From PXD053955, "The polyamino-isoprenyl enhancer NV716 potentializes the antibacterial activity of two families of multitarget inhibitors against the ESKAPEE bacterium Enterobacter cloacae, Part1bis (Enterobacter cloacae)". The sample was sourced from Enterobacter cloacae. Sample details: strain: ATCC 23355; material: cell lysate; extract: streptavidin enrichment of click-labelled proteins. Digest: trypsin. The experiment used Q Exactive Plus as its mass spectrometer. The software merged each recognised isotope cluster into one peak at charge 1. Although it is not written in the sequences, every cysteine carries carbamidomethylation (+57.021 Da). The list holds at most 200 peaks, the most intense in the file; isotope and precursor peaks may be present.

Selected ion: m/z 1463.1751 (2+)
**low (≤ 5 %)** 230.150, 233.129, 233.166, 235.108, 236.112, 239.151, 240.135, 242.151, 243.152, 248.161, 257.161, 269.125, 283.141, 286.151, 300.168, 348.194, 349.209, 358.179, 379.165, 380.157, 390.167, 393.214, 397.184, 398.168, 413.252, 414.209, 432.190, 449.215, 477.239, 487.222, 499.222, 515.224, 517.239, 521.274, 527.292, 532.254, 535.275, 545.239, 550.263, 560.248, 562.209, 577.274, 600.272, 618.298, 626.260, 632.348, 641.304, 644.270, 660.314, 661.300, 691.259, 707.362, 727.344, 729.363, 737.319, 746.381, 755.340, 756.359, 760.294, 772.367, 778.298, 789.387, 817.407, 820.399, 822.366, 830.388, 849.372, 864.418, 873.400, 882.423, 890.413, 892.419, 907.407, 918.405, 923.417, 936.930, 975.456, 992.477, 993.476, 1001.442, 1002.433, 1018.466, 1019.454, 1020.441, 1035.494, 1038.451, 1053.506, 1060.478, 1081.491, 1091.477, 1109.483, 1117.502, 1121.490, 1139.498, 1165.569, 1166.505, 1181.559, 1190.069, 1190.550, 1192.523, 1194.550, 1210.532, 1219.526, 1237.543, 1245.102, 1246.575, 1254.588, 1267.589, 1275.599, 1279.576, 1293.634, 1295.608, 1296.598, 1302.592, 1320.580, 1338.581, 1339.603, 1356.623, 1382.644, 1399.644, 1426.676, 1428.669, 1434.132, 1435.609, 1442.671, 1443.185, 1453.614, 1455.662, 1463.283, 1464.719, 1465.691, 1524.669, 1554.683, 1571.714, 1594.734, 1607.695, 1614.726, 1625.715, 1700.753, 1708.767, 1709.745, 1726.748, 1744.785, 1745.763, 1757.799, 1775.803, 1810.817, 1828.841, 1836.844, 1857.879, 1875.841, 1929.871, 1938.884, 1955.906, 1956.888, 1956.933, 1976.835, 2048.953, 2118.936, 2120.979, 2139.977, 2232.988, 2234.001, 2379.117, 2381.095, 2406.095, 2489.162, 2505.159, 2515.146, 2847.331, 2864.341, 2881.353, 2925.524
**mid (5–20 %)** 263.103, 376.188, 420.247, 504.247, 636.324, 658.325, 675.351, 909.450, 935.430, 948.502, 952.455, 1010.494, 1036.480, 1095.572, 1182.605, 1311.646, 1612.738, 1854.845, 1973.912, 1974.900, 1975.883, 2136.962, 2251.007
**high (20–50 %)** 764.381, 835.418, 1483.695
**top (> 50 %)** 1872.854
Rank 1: DFIQK(+43.01)NYTPYEGDESFLAGATDATTK
Probability correct: 0.90
Calculated monoisotopic mass: 2924.3352 Da; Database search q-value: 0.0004
Assigned peaks: 230.15 -> y(2)-H2O; 235.11 -> a(2); 236.11 -> a(2) isotope; 242.15 -> int. IQ; 243.15 -> int. IQ isotope; 248.16 -> y(2); 263.10 -> b(2); 286.15 -> int. K(+43.01)N; 300.17 -> int. QK(+43.01); 348.19 -> a(3); 349.21 -> y(3); 358.18 -> b(3)-H2O; 376.19 -> b(3); 379.17 -> int. NYT; 390.17 -> int. PYE; 413.25 -> int. IQK(+43.01); 414.21 -> int. QK(+43.01)N; 420.25 -> y(4); 449.22 -> int. K(+43.01)NY; 477.24 -> int. ESFL; 487.22 -> b(4)-NH3; 504.25 -> b(4); 527.29 -> int. IQK(+43.01)N; 535.28 -> y(5); 550.26 -> int. K(+43.01)NYT; 577.27 -> int. QK(+43.01)NY; 636.32 -> y(6); 658.33 -> b(5)-NH3; 675.35 -> b(5); 691.26 -> int. PYEGDE; 707.36 -> y(7); 764.38 -> y(8); 772.37 -> b(6)-NH3; 789.39 -> b(6); 817.41 -> y(9)-H2O; 835.42 -> y(9); 935.43 -> b(7)-NH3; 936.93 -> y(18)++; 948.50 -> y(10); 952.46 -> b(7); 1035.49 -> b(8)-H2O; 1036.48 -> b(8)-NH3; 1053.51 -> b(8); 1060.48 -> y(20)-NH3++; 1081.49 -> b(18)++; 1095.57 -> y(11); 1117.50 -> y(21)-NH3++; 1165.57 -> y(12)-NH3; 1182.61 -> y(12); 1275.60 -> y(23)++; 1293.63 -> y(13)-H2O; 1295.61 -> b(10)-H2O; 1311.65 -> y(13); 1339.60 -> b(24)++; 1426.68 -> y(14); 1442.67 -> b(11); 1465.69 -> y(15)-H2O; 1483.70 -> y(15); 1594.73 -> y(16)-H2O; 1612.74 -> y(16); 1757.80 -> y(17)-H2O; 1775.80 -> y(17); 1854.85 -> y(18)-H2O; 1872.85 -> y(18); 1955.91 -> y(19)-H2O; 1956.89 -> y(19)-NH3; 1973.91 -> y(19); 1974.90 -> y(19) isotope; 2136.96 -> y(20); 2232.99 -> y(21)-H2O; 2234.00 -> y(21)-NH3; 2251.01 -> y(21)